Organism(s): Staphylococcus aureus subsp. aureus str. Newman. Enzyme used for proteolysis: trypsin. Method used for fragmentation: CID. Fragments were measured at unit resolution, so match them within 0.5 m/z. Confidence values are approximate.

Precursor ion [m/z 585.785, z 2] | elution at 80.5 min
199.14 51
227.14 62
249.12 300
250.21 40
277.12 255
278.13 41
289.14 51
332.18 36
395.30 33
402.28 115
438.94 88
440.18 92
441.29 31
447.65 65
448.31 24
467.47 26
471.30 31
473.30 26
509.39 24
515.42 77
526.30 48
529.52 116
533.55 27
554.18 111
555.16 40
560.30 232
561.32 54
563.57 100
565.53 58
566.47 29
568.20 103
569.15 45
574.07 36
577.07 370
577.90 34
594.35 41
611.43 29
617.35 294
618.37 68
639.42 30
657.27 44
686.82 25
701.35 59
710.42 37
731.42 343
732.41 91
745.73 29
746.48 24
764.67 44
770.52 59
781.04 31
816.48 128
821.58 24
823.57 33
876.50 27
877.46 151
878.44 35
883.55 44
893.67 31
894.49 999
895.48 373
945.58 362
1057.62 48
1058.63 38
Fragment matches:
- a2, 249.12
- b2, 277.12
- y2, 332.18
- b3, 440.18
- b3 isotope, 441.29
- a4, 526.30
- y8(2+), 529.52
- b4, 554.18
- b4 isotope, 555.16
- y4, 560.30
- y4 isotope, 561.32
- p-18(2+), 577.07
- b5-17, 594.35
- b5, 611.43
- y5, 617.35
- y5 isotope, 618.37
- y6, 731.42
- y6 isotope, 732.41
- y7-17, 877.46
- y7-17 isotope, 878.44
- y7, 894.49
- y7 isotope, 895.48
- y8, 1057.62
- y8 isotope, 1058.63
Assignment: LYYNGPMFR(+10) - 99%
Chemical formula: C49[13C]6H77N9[15N]4O13S
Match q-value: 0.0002
Residues whose order the peaks leave open: P6-M7, F8-R9